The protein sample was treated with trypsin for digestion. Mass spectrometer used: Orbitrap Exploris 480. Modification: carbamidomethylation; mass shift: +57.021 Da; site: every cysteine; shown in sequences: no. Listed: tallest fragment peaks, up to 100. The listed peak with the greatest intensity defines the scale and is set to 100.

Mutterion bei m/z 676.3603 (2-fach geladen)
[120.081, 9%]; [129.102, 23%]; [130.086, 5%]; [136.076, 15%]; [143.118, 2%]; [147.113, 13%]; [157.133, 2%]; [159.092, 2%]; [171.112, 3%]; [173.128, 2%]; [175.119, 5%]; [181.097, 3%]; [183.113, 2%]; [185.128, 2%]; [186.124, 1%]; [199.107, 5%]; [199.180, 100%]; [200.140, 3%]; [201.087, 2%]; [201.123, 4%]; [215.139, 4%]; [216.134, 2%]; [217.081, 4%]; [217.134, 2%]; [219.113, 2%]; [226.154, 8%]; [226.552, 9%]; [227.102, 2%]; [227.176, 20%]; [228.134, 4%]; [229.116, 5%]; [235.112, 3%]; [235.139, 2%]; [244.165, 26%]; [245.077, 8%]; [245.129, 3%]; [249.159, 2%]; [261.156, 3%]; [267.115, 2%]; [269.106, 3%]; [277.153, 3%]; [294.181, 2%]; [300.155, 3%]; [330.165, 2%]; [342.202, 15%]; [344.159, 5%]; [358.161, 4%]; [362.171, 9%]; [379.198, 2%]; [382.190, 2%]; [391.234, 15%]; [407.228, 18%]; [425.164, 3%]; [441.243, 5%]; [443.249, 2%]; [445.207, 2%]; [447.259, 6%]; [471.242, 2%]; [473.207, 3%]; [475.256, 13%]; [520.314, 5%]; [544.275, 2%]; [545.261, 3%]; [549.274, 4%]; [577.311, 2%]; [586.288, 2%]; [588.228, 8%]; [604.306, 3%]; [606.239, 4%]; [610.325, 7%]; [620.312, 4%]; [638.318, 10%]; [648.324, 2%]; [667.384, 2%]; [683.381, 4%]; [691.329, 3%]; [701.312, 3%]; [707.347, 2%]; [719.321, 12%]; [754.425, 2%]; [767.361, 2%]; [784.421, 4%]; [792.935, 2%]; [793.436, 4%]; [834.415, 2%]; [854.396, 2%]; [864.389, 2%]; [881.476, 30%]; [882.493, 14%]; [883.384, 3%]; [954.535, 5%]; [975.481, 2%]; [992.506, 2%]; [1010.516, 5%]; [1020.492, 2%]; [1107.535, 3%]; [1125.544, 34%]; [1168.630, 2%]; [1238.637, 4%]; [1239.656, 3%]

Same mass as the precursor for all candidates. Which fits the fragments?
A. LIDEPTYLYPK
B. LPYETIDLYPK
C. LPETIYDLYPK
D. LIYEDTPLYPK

A. The matched b and y ions number 14 for A, 6 for B, 6 for C and 7 for D.

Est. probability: 99%
Peak labels: y1-H2O (129.10) | y1-NH3 (130.09) | immonium Y (136.08) | y1 (147.11) | internal PT-CO (171.11) | internal PT-H2O (181.10) | internal PT (199.11) | a2 (199.18) | internal ID-CO (201.12) | internal DE-CO (217.08) | y2-H2O (226.15) | internal EP (227.10) | b2 (227.18) | internal ID (229.12) | y2 (244.17) | internal DE (245.08) | internal YL-CO (249.16) | internal YL (277.15) | b3 (342.20) | internal PTY-H2O (344.16) | internal IDE (358.16) | internal PTY (362.17) | y3 (407.23) | y7++ (441.24) | a4 (443.25) | b4 (471.24) | internal PTYL (475.26) | y4 (520.31) | internal PTYLY (638.32) | y5 (683.38) | y6 (784.42) | y7 (881.48) | y8-H2O (992.51) | y8 (1010.52) | y9-H2O (1107.54) | y9 (1125.54) | y10 (1238.64)